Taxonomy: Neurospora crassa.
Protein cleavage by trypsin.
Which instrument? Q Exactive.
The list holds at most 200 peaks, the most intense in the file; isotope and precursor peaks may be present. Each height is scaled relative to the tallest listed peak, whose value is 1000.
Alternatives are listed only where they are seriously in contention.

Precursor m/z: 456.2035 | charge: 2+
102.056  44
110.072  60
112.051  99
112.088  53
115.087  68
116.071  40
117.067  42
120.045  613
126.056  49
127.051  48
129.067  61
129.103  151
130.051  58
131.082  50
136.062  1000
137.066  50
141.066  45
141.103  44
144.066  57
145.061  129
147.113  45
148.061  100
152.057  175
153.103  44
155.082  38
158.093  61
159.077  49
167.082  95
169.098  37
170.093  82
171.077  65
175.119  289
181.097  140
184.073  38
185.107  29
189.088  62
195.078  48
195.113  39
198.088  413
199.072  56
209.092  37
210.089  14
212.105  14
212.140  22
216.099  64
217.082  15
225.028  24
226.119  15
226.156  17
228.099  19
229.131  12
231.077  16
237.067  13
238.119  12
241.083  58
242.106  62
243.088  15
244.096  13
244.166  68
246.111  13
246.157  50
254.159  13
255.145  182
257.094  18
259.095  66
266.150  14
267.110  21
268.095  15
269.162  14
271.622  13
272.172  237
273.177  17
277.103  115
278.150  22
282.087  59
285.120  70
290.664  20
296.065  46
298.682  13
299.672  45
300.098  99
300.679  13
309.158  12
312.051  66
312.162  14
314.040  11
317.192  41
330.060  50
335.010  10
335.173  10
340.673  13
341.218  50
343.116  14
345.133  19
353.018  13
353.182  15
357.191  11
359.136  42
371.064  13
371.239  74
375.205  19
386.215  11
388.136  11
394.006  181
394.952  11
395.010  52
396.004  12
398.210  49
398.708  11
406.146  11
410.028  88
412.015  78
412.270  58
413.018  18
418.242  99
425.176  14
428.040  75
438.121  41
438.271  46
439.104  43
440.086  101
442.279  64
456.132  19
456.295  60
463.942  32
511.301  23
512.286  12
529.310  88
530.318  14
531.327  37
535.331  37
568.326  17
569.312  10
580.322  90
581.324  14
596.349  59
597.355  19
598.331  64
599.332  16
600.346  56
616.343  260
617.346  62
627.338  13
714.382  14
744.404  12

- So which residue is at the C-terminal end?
  The residue is arginine (R).

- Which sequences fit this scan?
  S(ph)GASSAVPR
Posterior probability: 0.95
Not ruled out: SGAS(ph)SAVPR 0.05
Positional isomers that this scan does not fully resolve.

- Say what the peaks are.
  175.119,y_1
272.172,y_2
371.239,y_3
442.279,y_4
529.310,y_5
616.343,y_6
744.404,y_8
225.028,b_2
296.065,b_3
158.093,y_1-NH3
255.145,y_2-NH3
511.301,y_5-H2O
512.286,y_5-NH3
598.331,y_6-H2O
299.672,y_6-H2O^2
127.051,b_2-H3PO4
198.088,b_3-H3PO4
285.120,b_4-H3PO4
216.099,internal-GAS
228.099,internal-ASS-H2O
246.111,internal-ASS
112.088,immonium R-NH3
273.177,y_2 13C
530.318,y_5 13C
599.332,y_6-H2O 13C
617.346,y_6 13C

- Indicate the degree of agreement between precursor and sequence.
  We calculate m/z 456.2028, so the error is +1.6 ppm.